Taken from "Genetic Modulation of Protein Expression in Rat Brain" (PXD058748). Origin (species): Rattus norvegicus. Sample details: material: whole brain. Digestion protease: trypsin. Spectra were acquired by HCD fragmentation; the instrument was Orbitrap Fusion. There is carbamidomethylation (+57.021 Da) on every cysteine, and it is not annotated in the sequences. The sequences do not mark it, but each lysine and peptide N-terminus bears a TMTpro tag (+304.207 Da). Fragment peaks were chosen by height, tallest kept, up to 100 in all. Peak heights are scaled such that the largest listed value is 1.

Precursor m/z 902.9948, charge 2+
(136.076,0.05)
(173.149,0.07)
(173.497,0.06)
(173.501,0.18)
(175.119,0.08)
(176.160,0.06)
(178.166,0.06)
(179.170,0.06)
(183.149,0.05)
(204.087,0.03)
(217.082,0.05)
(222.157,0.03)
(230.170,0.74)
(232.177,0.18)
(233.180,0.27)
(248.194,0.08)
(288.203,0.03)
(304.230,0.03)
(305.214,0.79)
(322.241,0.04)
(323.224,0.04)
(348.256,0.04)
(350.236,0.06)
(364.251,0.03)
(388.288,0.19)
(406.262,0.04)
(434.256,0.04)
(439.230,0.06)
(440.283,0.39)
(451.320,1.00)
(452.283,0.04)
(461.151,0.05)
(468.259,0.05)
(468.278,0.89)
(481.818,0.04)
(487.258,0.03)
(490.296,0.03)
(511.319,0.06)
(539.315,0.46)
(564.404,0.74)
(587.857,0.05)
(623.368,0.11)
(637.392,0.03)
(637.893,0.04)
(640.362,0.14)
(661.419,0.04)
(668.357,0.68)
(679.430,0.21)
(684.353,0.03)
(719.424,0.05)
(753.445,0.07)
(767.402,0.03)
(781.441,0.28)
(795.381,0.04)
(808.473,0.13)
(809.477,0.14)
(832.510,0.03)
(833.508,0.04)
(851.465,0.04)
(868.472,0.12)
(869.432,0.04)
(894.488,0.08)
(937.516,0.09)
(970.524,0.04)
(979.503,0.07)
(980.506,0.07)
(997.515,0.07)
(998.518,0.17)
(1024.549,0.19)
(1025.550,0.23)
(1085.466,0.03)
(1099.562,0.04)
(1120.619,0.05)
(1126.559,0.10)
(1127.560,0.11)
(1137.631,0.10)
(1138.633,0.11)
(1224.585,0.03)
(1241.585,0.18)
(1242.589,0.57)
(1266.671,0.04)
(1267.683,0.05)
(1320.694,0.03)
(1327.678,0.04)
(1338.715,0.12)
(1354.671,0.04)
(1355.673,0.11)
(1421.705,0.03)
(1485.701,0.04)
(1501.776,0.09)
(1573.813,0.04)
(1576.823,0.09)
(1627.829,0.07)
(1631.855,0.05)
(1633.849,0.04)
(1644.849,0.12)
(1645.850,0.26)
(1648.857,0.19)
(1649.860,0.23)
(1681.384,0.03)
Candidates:
- YAELSEEDLK - 0.99
Calculated mass: 1803.9751 Da
Cleavages seen: 9 of 9
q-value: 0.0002
Protein: NAD kinase 2, mitochondrial (Nadk2, Q1HCL7)
Protein positions: 72-81
Precursor neutral mass: 1803.975 Da
Residues the ladder does not order: none
Assigned peaks: 451.320 [y1], 564.404 [y2], 679.430 [y3], 808.473 [y4], 937.516 [y5], 1024.549 [y6], 1137.631 [y7], 1266.671 [y8], 468.278 [b1], 539.315 [b2], 668.357 [b3], 781.441 [b4], 868.472 [b5], 997.515 [b6], 1126.559 [b7], 1241.585 [b8], 1354.671 [b9], 661.419 [y3-H2O], 1320.694 [y9-NH3], 979.503 [b6-H2O], 440.283 [a1], 511.319 [a2], 640.362 [a3], 753.445 [a4], 894.488 [prec-NH3++], 217.082 [int(SE)], 461.151 [int(SEED)], 136.076 [imm Y], 305.214 [whole tag], 980.506 [b6-H2O 13C], 1025.550 [y6 13C], 1127.560 [b7 13C], 1138.633 [y7 13C], 1267.683 [y8 13C]